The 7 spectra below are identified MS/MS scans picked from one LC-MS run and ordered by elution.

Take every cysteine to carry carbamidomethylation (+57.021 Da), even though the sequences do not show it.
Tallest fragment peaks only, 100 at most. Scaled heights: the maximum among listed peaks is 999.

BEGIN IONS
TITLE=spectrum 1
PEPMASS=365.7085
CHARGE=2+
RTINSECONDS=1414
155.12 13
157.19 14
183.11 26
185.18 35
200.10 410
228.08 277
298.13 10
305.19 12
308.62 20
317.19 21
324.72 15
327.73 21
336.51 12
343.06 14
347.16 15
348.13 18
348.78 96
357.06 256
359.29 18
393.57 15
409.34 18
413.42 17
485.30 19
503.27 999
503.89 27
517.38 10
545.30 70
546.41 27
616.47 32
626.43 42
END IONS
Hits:
1) NIGELGK (0.85)
2) none of these (0.15)
Precursor mass error: +0.5 ppm
Protein match: Uncharacterized protein SAV1226 (SAV1226, Q99UP2)
Position in protein: 63-69
Peak identities:
mz,ion
200.10,a2+
228.08,b2+
317.19,y3+
503.27,y5+
616.47,y6+

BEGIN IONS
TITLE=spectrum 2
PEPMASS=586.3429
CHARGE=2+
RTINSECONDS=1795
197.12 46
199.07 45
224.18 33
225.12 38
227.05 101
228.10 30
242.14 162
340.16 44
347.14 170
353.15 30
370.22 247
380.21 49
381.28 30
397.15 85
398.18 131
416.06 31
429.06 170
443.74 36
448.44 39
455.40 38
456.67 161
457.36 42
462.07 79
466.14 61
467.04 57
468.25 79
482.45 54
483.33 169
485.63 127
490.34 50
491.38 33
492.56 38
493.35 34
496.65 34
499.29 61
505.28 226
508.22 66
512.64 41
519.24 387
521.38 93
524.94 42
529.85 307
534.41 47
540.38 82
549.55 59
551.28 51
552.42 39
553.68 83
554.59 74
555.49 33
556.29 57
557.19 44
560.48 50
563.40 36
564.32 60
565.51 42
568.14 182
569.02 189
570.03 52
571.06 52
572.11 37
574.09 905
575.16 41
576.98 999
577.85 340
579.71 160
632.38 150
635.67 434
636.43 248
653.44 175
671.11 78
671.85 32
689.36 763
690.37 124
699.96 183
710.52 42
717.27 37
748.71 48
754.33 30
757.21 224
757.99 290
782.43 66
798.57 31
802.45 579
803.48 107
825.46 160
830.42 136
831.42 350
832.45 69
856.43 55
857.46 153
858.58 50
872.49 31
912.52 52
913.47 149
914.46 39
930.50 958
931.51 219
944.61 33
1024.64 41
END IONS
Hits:
1) LKQLGLGDTAR (0.99)
Precursor mass error: -0.7 ppm
Protein match: Putative pyruvate, phosphate dikinase regulatory protein (NWMN_1466, A6QHA6)
Position in protein: 212-222
Peak identities:
mz,ion
224.18,b2-H2O+
225.12,b2-NH3+
242.14,b2+
347.14,y3+
353.15,b3-NH3+
370.22,b3+
483.33,b4+
519.24,y5+
529.85,y10++
540.38,b5+
576.98,precursor-H2O++
632.38,y6+
653.44,b6+
689.36,y7+
690.37,y7+ isotope
710.52,b7+
802.45,y8+
803.48,y8+ isotope
825.46,b8+
912.52,y9-H2O+
913.47,y9-NH3+
914.46,y9-NH3+ isotope
930.50,y9+
931.51,y9+ isotope

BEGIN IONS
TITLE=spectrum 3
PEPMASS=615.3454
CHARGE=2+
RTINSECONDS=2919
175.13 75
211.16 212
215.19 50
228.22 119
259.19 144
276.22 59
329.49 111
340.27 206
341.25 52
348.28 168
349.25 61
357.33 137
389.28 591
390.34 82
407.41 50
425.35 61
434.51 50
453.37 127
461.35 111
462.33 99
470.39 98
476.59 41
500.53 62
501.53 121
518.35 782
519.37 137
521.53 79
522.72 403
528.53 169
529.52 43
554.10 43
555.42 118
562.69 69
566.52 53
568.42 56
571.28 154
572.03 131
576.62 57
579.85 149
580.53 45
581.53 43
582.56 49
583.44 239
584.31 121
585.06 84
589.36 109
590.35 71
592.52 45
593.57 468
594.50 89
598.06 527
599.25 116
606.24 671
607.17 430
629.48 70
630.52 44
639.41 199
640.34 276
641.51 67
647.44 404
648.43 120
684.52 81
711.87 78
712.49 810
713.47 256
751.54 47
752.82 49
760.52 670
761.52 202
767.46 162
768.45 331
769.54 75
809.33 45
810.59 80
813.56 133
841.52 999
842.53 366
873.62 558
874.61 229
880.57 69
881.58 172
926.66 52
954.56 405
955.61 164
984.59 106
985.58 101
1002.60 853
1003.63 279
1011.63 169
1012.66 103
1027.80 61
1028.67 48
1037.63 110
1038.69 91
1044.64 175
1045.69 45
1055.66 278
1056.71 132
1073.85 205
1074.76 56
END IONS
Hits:
1) AREIIEEITR (0.99)
Precursor mass error: -1.1 ppm
Protein match: Polyribonucleotide nucleotidyltransferase (pnp, A6QGH3)
Position in protein: 612-621
Peak identities:
mz,ion
175.13,y1+
211.16,b2-NH3+
228.22,b2+
259.19,y2-NH3+
276.22,y2+
340.27,b3-NH3+
357.33,b3+
389.28,y3+
390.34,y3+ isotope
453.37,b4-NH3+
470.39,b4+
518.35,y4+
519.37,y4+ isotope
528.53,b9++
555.42,a5+
583.44,b5+
584.31,b5+ isotope
606.24,precursor-H2O++
629.48,y5-H2O+
647.44,y5+
648.43,y5+ isotope
684.52,a6+
712.49,b6+
713.47,b6+ isotope
760.52,y6+
761.52,y6+ isotope
813.56,a7+
841.52,b7+
842.53,b7+ isotope
873.62,y7+
874.61,y7+ isotope
926.66,a8+
954.56,b8+
955.61,b8+ isotope
984.59,y8-H2O+
1002.60,y8+
1003.63,y8+ isotope
1037.63,b9-H2O+
1038.69,b9-H2O+ isotope
1055.66,b9+
1056.71,b9+ isotope

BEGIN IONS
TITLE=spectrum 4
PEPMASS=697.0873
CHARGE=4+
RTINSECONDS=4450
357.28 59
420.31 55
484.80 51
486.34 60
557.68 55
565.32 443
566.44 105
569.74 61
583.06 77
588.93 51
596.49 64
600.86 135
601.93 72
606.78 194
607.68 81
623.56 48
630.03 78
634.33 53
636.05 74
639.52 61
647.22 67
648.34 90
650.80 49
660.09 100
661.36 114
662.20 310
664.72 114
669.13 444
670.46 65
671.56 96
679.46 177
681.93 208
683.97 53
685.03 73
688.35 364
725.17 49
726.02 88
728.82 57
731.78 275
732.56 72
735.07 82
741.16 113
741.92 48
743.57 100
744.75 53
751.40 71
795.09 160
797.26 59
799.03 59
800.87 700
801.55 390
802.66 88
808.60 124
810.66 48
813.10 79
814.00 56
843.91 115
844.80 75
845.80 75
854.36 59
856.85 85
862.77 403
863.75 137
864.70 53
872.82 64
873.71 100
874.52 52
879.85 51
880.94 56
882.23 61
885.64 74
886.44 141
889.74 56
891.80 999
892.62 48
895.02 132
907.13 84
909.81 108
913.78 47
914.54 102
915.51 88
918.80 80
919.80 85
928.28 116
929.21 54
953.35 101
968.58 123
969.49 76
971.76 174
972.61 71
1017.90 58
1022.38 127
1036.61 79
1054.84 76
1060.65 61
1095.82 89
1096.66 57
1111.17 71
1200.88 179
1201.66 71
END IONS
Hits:
1) ISGKPLFTSEEKFHSECGWPSFSK (0.99)
Precursor mass error: -0.6 ppm
Protein match: Peptide methionine sulfoxide reductase MsrB (msrB, A6QGX4)
Position in protein: 43-66
Peak identities:
mz,ion
565.32,y5+
566.44,y5+ isotope
596.49,b6+
648.34,y16+++
661.36,y11++
681.93,y17+++
735.07,y12++
743.57,b7+
744.75,b7+ isotope
751.40,y6+
799.03,y13++
800.87,y20+++
801.55,b14++
808.60,y7+
862.77,y22+++
891.80,y23+++
909.81,b16++
914.54,b9-NH3+
928.28,y15++
968.58,y8+
969.49,y8+ isotope
971.76,y16++
1022.38,y17++
1060.65,b10+
1095.82,y18++
1111.17,b19++
1200.88,y20++

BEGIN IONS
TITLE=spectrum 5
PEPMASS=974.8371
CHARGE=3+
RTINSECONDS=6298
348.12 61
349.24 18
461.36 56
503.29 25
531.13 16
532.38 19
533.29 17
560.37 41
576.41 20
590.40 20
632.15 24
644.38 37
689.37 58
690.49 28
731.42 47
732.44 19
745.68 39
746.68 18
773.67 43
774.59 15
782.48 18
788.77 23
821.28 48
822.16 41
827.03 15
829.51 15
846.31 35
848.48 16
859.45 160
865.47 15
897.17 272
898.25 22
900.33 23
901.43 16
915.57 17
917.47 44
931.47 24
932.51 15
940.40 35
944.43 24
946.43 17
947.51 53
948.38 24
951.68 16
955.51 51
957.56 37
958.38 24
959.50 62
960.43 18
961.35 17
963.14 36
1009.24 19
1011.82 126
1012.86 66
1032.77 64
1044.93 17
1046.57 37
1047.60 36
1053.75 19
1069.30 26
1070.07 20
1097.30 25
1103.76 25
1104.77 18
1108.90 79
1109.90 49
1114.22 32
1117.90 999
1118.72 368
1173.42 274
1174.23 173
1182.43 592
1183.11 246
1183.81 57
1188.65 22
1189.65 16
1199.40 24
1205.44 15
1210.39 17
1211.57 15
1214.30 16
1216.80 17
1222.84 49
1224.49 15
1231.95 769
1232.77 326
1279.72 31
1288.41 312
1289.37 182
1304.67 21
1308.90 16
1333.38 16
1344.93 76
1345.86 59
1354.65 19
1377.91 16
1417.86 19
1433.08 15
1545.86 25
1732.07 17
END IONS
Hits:
1) AYLLVEPDLTFDKNEKVTDVEGEVAK (0.99)
Precursor mass error: -0.5 ppm
Peak identities:
mz,ion
348.12,b3+
461.36,b4+
503.29,y5+
560.37,b5+
689.37,b6+
690.49,b6+ isotope
731.42,y7+
732.44,y7+ isotope
773.67,y14++
846.31,y8+
859.45,y23+++
897.17,y24+++
947.51,y9+
948.38,y9+ isotope
1011.82,y18++
1046.57,y10+
1069.30,y19++
1117.90,y20++
1173.42,y21-H2O++ or y21-NH3++
1182.43,y21++
1231.95,y22++
1288.41,y23++
1545.86,y14+

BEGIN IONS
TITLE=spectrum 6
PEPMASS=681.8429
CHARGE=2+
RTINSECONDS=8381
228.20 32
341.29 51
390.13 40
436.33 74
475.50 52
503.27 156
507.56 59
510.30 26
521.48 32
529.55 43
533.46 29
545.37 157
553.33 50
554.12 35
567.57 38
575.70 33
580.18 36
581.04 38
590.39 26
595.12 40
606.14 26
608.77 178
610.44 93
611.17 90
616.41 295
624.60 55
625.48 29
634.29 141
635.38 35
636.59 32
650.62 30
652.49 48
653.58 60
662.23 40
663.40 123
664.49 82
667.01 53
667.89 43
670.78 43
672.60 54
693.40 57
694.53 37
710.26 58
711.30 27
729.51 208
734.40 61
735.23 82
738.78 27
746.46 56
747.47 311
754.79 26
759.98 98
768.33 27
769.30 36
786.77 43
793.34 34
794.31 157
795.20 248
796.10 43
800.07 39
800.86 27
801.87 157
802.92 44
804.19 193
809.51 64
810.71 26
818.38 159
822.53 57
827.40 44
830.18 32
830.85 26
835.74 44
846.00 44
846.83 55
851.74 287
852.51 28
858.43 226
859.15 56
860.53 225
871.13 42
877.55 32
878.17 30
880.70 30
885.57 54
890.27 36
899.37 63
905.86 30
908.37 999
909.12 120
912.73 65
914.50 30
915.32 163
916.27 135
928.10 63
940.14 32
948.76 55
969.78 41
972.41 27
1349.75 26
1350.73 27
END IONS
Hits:
1) [-17.0265]-QMFIMLAPTAEK (0.98)
Precursor mass error: -0.8 ppm
Protein match: Translation initiation factor IF-3 (infC, A6QHL4)
Position in protein: 164-175
Peak identities:
mz,ion
390.13,b3+
503.27,b4+
545.37,y5+
616.41,y6+
634.29,b5+
635.38,b5+ isotope
729.51,y7+
747.47,b6+
818.38,b7+
860.53,y8+

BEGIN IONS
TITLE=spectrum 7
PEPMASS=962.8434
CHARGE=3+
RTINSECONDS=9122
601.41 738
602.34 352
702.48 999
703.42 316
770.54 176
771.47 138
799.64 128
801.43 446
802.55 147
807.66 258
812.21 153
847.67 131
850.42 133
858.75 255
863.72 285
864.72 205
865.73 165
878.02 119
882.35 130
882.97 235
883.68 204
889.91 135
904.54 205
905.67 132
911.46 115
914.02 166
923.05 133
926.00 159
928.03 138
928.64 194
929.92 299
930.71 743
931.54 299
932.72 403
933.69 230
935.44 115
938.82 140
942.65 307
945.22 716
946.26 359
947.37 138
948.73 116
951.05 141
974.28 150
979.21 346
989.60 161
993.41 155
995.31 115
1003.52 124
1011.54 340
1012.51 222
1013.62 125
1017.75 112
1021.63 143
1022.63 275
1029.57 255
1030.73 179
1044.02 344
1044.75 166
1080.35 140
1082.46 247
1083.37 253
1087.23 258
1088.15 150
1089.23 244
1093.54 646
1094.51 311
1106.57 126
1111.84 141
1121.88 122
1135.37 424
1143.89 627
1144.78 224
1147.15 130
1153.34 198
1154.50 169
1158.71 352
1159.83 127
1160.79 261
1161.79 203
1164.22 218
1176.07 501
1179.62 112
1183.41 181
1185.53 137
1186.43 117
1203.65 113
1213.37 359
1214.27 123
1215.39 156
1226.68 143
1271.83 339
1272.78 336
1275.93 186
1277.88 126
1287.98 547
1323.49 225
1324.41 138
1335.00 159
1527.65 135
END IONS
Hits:
1) ILTLEEALQFINDDELVEVTPESIR (0.90)
Precursor mass error: +6.0 ppm
Protein match: Large ribosomal subunit assembly factor BipA (bipA, A0A0H3KC48)
Position in protein: 565-589
Peak identities:
mz,ion
601.41,y5+
602.34,y5+ isotope
702.48,y6+
703.42,y6+ isotope
770.54,b7+
799.64,b14-H2O++ or y14-H2O++
801.43,y7+
802.55,y7+ isotope
883.68,b8+
930.71,y8+
931.54,y8+ isotope
938.82,y16++
979.21,b17++
1029.57,y9+
1030.73,y9+ isotope
1044.02,b18++
1093.54,b19++
1143.89,b20++
1158.71,b10+
1159.83,b10+ isotope
1271.83,b11+ or y11+

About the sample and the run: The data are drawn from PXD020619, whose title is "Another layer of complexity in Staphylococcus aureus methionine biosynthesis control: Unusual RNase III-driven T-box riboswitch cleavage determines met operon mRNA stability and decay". Taxon: Staphylococcus aureus subsp. aureus str. Newman. Protease used: trypsin. Frag. method: CID. The fragment scans are low resolution (about ±0.5 m/z).